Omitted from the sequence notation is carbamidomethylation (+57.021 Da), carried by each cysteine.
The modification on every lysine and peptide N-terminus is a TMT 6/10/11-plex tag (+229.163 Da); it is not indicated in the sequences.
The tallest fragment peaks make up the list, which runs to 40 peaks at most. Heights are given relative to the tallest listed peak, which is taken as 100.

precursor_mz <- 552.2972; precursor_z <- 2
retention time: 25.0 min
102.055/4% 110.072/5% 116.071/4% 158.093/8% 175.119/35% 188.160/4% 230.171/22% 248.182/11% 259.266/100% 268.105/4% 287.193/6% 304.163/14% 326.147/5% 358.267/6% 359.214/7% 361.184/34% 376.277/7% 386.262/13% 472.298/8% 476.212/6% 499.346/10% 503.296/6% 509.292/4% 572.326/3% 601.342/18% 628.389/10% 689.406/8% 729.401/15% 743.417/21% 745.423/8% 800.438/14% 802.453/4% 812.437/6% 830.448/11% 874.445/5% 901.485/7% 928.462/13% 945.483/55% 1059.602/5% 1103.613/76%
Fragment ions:
y1+ +R 175.119
y2+ +E 304.163
b3+ +VNE 572.326
b5+ +LD 800.438
y1-NH3+ 158.093
E immonium 102.055
whole tag 230.171
Top candidate: VNELDER, probable
Modified residues: only the fixed ones; Molecular formula: C43[13C]4H79N12[15N]O17; Calculated monoisotopic mass: 1102.5821 Da; Mass error: -2.1 ppm; Explained intensity: 17%; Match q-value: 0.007; Source protein: Septum site-determining protein DivIVA (divIVA, P71021); Position in protein: 50-56; Organism: Bacillus subtilis; Observed mass: 1102.580 Da; Order not fixed by the main ion series: V1-E3, L4-D5
Further peaks fit a co-eluting peptide: ELEQTVR [z=2] - b2+ 472.298, y4+ 503.296, b3+ 601.342, b4+ 729.401, y6+ 745.423, b5+ 830.448

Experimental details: The specimen is from Bacillus subtilis PY79. Recorded for this sample: strain: PY79; material: mature spores; extract: high pH reversed-phase peptide fraction; fraction: 1. The proteins had been digested by trypsin. Spectra from Orbitrap Fusion.